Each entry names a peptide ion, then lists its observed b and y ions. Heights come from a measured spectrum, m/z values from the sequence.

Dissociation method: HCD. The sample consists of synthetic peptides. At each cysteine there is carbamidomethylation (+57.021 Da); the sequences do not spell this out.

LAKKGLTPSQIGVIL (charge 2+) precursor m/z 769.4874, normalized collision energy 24
[185.1284, 0.02] = b2|[245.1860, 0.14] = y2|[313.2234, 0.01] = b3|[344.2544, 0.01] = y3|[401.2758, 0.02] = y4
[441.3184, 0.02] = b4|[498.3398, 0.01] = b5|[512.8111, 0.03] = b10 2+|[514.3599, 0.03] = y5|[569.3531, 0.11] = b11 2+
[597.8639, 0.24] = b12 2+|[611.4239, 0.08] = b6|[642.4185, 0.01] = y6|[647.3981, 1.00] = b13 2+|[677.4268, 0.04] = y13 2+
[703.9401, 0.86] = b14 2+|[712.4716, 0.21] = b7|[712.9454, 0.02] = y14 2+|[826.5033, 0.13] = y8|[896.5564, 0.01] = b9
[927.5510, 0.04] = y9|[1024.6150, 0.05] = b10|[1097.6565, 0.01] = y11|[1137.6990, 0.07] = b11|[1194.7205, 0.03] = b12
[1225.7515, 0.02] = y12|[1293.7889, 0.11] = b13

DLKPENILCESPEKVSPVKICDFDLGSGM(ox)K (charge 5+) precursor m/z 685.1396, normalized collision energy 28
[147.1128, 0.02] = y1|[229.1183, 0.04] = b2|[304.6573, 0.03] = y6 2+|[349.1794, 0.06] = b6 2+|[351.1697, 0.03] = y3
[357.2133, 0.02] = b3|[405.7214, 0.06] = b7 2+|[438.2017, 0.04] = y4|[462.2635, 0.05] = b8 2+|[495.2232, 0.21] = y5
[528.2583, 0.02] = y14 3+|[573.2337, 0.01] = y10 2+|[583.3086, 0.05] = b5|[608.3073, 0.09] = y6|[629.7758, 0.02] = y11 2+
[679.3505, 0.03] = b18 3+|[693.8232, 0.03] = y12 2+|[697.3515, 0.61] = b6|[708.3552, 0.06] = y19 3+|[723.3342, 0.05] = y7
[737.3659, 0.15] = y20 3+|[763.3638, 0.02] = b13 2+|[780.3801, 0.16] = y21 3+|[791.8839, 0.15] = y14 2+|[810.4356, 0.53] = b7
[827.4113, 0.04] = b14 2+|[833.7236, 1.00] = y22 3+|[835.3998, 0.12] = y15 2+|[851.4293, 0.07] = b22 3+|[870.4026, 0.04] = y8
[871.4183, 0.49] = y23 3+|[876.9455, 0.05] = b15 2+|[884.9340, 0.02] = y16 2+|[909.1130, 0.02] = y24 3+|[920.4615, 0.02] = b16 2+
[923.5197, 0.07] = b8|[938.7945, 0.13] = b24 3+|[985.4295, 0.02] = y9|[1062.0292, 0.05] = y19 2+|[1145.4602, 0.04] = y10
[1258.5442, 0.03] = y11|[1299.6249, 0.01] = b11

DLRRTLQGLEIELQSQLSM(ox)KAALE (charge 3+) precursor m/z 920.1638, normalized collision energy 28
[148.0604, 0.07] = y1|[229.1183, 0.04] = b2|[261.1445, 0.19] = y2|[403.2187, 0.03] = y4|[442.2591, 0.04] = b7 2+
[527.3118, 0.07] = b9 2+|[531.3137, 0.07] = y5|[591.8331, 0.15] = b10 2+|[648.3751, 0.14] = b11 2+|[678.3491, 0.02] = y6
[712.8964, 0.23] = b12 2+|[769.4385, 0.16] = b13 2+|[833.4678, 1.00] = b14 2+|[876.9838, 0.12] = b15 2+|[941.0131, 0.24] = b16 2+
[997.5551, 0.33] = b17 2+|[1041.0712, 0.16] = b18 2+|[1114.5889, 0.23] = b19 2+|[1178.6362, 0.08] = b20 2+|[1214.1549, 0.03] = b21 2+
[1249.6735, 0.07] = b22 2+

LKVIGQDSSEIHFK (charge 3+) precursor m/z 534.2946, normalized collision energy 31
[147.1128, 0.31] = y1|[242.1863, 0.67] = b2|[272.6657, 0.06] = y4 2+|[294.1812, 0.54] = y2|[341.2547, 0.70] = b3
[377.7265, 0.15] = b7 2+|[380.7030, 0.24] = y6 2+|[424.2191, 0.20] = y7 2+|[431.2401, 0.72] = y3|[454.3388, 0.25] = b4
[481.7325, 0.05] = y8 2+|[511.3603, 0.06] = b5|[544.3242, 0.51] = y4|[574.2725, 0.65] = y10 2+|[630.8146, 0.48] = y11 2+
[673.3668, 0.53] = y5|[680.3488, 0.43] = y12 2+|[744.3963, 0.36] = y13 2+|[754.4457, 0.32] = b7|[760.3988, 1.00] = y6
[847.4308, 0.75] = y7|[962.4578, 1.00] = y8|[1057.5524, 0.07] = b10|[1147.5378, 0.90] = y10

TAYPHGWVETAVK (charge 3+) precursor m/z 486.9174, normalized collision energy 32
[147.1128, 0.50] = y1|[173.0921, 0.39] = b2|[246.1812, 0.12] = y2|[317.2183, 0.08] = y3|[418.2660, 0.14] = y4
[513.7720, 1.00] = y9 2+|[547.3086, 0.12] = y5|[562.2984, 0.44] = y10 2+|[643.8300, 0.24] = y11 2+|[646.3770, 0.11] = y6
[679.3486, 0.16] = y12 2+|[889.4778, 0.50] = y8|[1123.5895, 0.09] = y10

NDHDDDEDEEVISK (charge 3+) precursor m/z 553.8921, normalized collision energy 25
[147.1128, 0.34] = y1|[234.1448, 0.88] = y2|[347.2289, 0.58] = y3|[356.6121, 0.16] = b6 2+|[421.1334, 0.28] = b7 2+
[446.2973, 0.62] = y4|[478.6469, 0.34] = b8 2+|[543.1682, 0.08] = b9 2+|[575.3399, 1.00] = y5|[597.1899, 0.22] = b5
[607.6895, 0.22] = b10 2+|[704.3825, 0.72] = y6|[712.2169, 0.85] = b6|[819.4094, 0.82] = y7|[841.2595, 0.46] = b7
[956.2864, 0.54] = b8|[1085.3290, 0.21] = b9|[1214.3716, 0.20] = b10

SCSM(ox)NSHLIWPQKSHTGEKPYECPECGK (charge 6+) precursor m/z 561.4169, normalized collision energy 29
[147.1128, 0.11] = y1|[204.1343, 0.13] = y2|[248.0699, 0.52] = b2|[295.6338, 0.40] = y5 2+|[335.1020, 0.02] = b3
[364.1649, 0.42] = y3|[375.6491, 0.11] = y6 2+|[410.6393, 0.06] = b7 2+|[467.1813, 0.10] = b8 2+|[493.2075, 0.18] = y4
[523.7233, 0.04] = b9 2+|[529.2465, 0.10] = b13 3+|[564.5766, 0.05] = y14 3+|[570.2285, 0.14] = y9 2+|[590.2603, 1.00] = y5
[634.2759, 0.07] = y10 2+|[636.2856, 0.17] = y16 3+|[678.9718, 0.04] = y17 3+|[699.6474, 0.07] = b18 3+|[711.3227, 0.69] = y18 3+
[727.3079, 0.10] = y12 2+|[742.3457, 0.06] = b19 3+|[750.2909, 0.12] = y6|[773.3491, 0.19] = y19 3+|[777.8318, 0.07] = y13 2+
[846.3613, 0.04] = y14 2+|[879.3335, 0.05] = y7|[953.9247, 0.05] = y16 2+|[1046.4393, 0.05] = b9|[1066.4805, 0.04] = y18 2+
[1139.4496, 0.08] = y9

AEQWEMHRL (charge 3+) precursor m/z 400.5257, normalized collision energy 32
[132.1019, 0.08] = y1|[201.0870, 0.26] = b2|[213.1346, 0.09] = y3 2+|[278.6548, 0.11] = y4 2+|[288.2030, 0.38] = y2
[329.1456, 0.04] = b3|[343.1761, 0.06] = y5 2+|[425.2619, 0.81] = y3|[436.2158, 0.08] = y6 2+|[556.3024, 1.00] = y4
[685.3450, 0.97] = y5|[871.4243, 0.51] = y6

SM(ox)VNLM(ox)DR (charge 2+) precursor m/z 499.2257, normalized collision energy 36
[175.1190, 0.48] = y1|[235.0747, 1.00] = b2|[290.1459, 0.12] = y2|[334.1431, 0.07] = b3|[382.1920, 0.03] = y6 2+
[437.1813, 0.17] = y3|[448.1860, 0.02] = b4|[550.2654, 0.22] = y4|[561.2701, 0.02] = b5|[664.3083, 0.58] = y5
[763.3767, 0.63] = y6

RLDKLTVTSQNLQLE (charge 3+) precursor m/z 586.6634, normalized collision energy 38
[148.0604, 1.00] = y1|[261.1445, 0.80] = y2|[270.1924, 0.04] = b2|[313.7029, 0.03] = b5 2+|[364.2267, 0.02] = b6 2+
[385.2194, 0.35] = b3|[389.2031, 0.02] = y3|[413.7609, 0.06] = b7 2+|[464.2847, 0.05] = b8 2+|[507.8008, 0.14] = b9 2+
[513.3143, 0.21] = b4|[571.8300, 0.31] = b10 2+|[626.3984, 0.15] = b5|[628.8515, 0.80] = b11 2+|[685.3936, 0.18] = b12 2+
[727.4461, 0.16] = b6|[826.5145, 0.21] = b7|[927.5622, 0.11] = b8|[1014.5942, 0.06] = b9|[1142.6528, 0.07] = b10
[1256.6957, 0.07] = b11|[1369.7798, 0.03] = b12

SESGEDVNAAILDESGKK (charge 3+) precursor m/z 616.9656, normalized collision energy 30
[147.1128, 0.24] = y1|[217.0819, 0.20] = b2|[304.1139, 0.04] = b3|[332.2292, 0.03] = y3|[388.7111, 0.09] = y7 2+
[419.2613, 0.11] = y4|[445.2531, 0.07] = y8 2+|[548.3038, 0.17] = y5|[663.3308, 0.43] = y6|[776.4149, 1.00] = y7
[889.4989, 0.29] = y8|[960.3905, 0.12] = b10

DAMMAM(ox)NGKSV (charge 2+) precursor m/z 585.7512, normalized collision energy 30
[118.0863, 0.14] = y1|[187.0713, 0.54] = b2|[205.1183, 0.47] = y2|[318.1118, 0.96] = b3|[333.2133, 0.09] = y3
[361.6787, 0.05] = y7 2+|[390.2347, 0.13] = y4|[427.1989, 0.14] = y8 2+|[449.1523, 0.13] = b4|[492.7192, 0.26] = y9 2+
[504.2776, 0.22] = y5|[520.1894, 0.09] = b5|[651.3130, 0.37] = y6|[667.2248, 0.04] = b6|[722.3502, 1.00] = y7
[838.2892, 0.05] = b8|[853.3906, 0.81] = y8|[966.3842, 0.04] = b9|[984.4311, 0.25] = y9|[1053.4163, 0.05] = b10